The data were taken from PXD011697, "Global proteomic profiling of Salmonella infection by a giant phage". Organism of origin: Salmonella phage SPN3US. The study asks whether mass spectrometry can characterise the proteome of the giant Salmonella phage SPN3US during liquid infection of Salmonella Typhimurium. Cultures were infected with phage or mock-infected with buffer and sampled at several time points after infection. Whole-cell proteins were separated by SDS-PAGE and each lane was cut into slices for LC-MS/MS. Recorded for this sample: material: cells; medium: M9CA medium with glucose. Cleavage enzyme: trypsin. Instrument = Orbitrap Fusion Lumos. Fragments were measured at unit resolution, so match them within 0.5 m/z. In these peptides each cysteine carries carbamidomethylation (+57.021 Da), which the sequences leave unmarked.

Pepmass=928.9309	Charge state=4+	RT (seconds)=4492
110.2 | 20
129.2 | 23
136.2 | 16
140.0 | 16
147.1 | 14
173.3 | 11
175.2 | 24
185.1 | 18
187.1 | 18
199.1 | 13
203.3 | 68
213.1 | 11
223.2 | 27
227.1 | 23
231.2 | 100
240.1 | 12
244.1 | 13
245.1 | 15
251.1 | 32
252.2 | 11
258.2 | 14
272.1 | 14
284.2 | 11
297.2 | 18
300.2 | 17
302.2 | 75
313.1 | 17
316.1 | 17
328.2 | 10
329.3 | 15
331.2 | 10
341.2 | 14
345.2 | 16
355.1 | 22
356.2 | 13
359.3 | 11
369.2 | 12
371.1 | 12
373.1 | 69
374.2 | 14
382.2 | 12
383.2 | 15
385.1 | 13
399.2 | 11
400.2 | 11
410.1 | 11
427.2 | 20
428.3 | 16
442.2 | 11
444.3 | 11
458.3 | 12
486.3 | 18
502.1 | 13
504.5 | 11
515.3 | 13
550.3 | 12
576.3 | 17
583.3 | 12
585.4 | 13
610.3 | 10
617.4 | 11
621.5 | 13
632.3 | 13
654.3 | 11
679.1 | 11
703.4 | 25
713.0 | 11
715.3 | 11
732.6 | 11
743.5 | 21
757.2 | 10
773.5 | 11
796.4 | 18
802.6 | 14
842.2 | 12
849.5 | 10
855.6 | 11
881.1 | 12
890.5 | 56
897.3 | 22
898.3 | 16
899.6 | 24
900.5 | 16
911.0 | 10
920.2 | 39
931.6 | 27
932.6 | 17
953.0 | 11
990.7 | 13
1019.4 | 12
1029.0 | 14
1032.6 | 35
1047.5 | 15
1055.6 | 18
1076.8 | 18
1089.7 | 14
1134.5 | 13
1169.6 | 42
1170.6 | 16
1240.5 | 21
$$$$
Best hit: TEAAIDAADEKIENGEEM(ox)PEEAIAHTEVAQESIR [90%]
Mods: oxidation on M18
Precursor error: -3.0 ppm
Bonds covered: 15 of 33
Source protein: Uncharacterized protein (SPN3US_0053, G5DEE6)
Location: 65-98
Order taken from the database: T1-E2, D6-A8, D9-M18, A22-A24, Q30-I33
Assignments:
b2	231.2
b3	302.2
b4	373.1
a2	203.3
y16²⁺	890.5
y10	1169.6
y9	1032.6
y8	931.6
y6	703.4
y1	175.2
b8	743.5
imm H	110.2
b5	486.3
y8 isotope	932.6
y10 isotope	1170.6
a4	345.2
y7	802.6
b4 isotope	374.2
y5	632.3
b6-H2O	583.3
y15²⁺	842.2
b2-H2O	213.1
y13²⁺	713.0
b3-H2O	284.2